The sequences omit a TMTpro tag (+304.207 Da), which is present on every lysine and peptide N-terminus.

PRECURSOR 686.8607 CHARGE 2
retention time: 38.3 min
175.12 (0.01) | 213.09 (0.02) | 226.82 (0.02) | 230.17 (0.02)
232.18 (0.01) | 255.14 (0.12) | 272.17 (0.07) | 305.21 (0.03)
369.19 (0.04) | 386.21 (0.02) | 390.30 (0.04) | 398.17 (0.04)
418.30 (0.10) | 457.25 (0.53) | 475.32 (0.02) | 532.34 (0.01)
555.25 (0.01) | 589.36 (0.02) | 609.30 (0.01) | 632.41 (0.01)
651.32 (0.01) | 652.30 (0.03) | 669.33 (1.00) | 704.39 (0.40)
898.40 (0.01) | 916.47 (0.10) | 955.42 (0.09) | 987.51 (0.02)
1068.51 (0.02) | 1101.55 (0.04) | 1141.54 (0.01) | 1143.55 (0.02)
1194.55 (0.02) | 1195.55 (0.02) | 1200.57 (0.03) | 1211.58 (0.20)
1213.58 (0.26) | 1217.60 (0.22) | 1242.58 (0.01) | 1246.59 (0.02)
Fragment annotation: 175.12 -> y1 +R, 272.17 -> y2 +P, 386.21 -> y3 +N, 457.25 -> y4 +A, 669.33 -> y6 +PD, 898.40 -> y9 +GGD, 955.42 -> y10 +G, 418.30 -> b1 +L, 475.32 -> b2 +G, 532.34 -> b3 +G, 589.36 -> b4 +G, 704.39 -> b5 +D, 916.47 -> b7 +PD, 987.51 -> b8 +A, 1101.55 -> b9 +N, 255.14 -> y2-17, 369.19 -> y3-17, 555.25 -> y5-17, 651.32 -> y6-18, 652.30 -> y6-17, 390.30 -> a1, 213.09 -> internal-DP, 398.17 -> internal-PDAN, 305.21 -> cleaved tag
Proposed peptide: LGGGDPDANPR, probability 99%
PTMs: only the fixed ones; Error: +0.1 ppm; Bond coverage: 9 of 10; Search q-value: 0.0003

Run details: The protein sample was treated with trypsin for digestion. The measurements were made on Orbitrap Fusion Lumos.